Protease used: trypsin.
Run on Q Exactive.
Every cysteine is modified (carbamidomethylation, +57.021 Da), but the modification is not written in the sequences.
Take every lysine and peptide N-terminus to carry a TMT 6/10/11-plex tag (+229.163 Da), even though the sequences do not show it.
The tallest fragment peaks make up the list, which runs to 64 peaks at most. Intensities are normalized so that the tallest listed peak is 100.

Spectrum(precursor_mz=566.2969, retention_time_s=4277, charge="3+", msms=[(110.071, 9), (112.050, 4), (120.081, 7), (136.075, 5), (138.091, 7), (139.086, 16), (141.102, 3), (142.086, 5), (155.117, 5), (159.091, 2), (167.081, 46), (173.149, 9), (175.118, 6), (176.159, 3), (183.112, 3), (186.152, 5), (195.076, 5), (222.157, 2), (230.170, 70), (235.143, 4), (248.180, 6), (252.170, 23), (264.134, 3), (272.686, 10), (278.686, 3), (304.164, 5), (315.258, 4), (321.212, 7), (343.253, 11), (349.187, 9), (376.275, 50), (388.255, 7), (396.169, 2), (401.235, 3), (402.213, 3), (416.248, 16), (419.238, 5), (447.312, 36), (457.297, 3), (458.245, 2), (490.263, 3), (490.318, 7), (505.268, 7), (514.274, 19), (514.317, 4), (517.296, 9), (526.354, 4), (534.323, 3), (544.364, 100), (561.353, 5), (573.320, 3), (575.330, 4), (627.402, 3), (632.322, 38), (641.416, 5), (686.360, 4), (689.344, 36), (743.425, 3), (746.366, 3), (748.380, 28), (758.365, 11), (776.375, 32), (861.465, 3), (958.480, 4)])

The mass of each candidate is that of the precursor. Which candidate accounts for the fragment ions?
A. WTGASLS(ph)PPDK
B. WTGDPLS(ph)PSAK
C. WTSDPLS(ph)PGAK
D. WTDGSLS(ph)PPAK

Candidate D, WTDGSLS(ph)PPAK.

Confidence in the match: confident
Identified fragments: 376.275 y1; 447.312 y2; 544.364 y3; 272.686 y3²⁺; 641.416 y4; 321.212 y4²⁺; 416.248 b1; 517.296 b2; 632.322 b3; 689.344 b4; 776.375 b5; 526.354 y3-H2O; 758.365 b5-H2O; 958.480 b7-H3PO4; 388.255 a1; 748.380 a5; 159.091 W immonium; 230.170 tag ion